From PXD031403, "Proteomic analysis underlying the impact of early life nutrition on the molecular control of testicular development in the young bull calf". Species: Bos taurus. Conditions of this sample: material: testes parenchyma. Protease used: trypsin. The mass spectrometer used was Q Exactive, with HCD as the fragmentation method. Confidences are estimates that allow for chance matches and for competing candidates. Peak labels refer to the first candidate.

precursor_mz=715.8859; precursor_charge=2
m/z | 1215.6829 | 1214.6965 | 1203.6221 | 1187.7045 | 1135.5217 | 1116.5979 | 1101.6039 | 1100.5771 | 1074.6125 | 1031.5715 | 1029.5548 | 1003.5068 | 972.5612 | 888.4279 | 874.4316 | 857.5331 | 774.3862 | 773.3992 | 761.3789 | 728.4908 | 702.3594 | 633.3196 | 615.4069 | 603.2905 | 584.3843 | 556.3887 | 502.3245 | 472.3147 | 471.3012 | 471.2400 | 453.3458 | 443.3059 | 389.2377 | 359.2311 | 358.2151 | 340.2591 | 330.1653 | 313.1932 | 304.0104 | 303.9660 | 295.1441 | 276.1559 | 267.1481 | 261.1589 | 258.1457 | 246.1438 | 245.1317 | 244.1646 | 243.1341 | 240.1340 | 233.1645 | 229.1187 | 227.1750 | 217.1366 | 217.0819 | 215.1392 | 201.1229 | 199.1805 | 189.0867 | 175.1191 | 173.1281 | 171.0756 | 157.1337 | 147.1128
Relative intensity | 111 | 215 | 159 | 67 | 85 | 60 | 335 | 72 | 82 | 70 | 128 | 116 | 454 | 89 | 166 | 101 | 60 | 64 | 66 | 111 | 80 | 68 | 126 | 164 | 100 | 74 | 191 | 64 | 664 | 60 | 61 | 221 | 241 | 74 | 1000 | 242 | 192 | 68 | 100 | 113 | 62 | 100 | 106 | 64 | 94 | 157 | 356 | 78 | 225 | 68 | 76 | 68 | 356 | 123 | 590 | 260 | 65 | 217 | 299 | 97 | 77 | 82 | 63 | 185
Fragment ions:
217.08,b2
972.56,y8
1101.60,y9
189.09,a2
340.26,int(ILI)
389.24,y3
1214.70,y10
330.17,b3
502.32,y4
147.11,y1
615.41,y5
728.49,y6
857.53,y7
276.16,y2
258.15,y2-H2O
453.35,int(ILIL)
Peptide candidates: {"SELEDEILILEK": 0.99}
Backbone bonds with an ion: 10 of 11; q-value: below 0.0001; Neutral mass: 1429.757 Da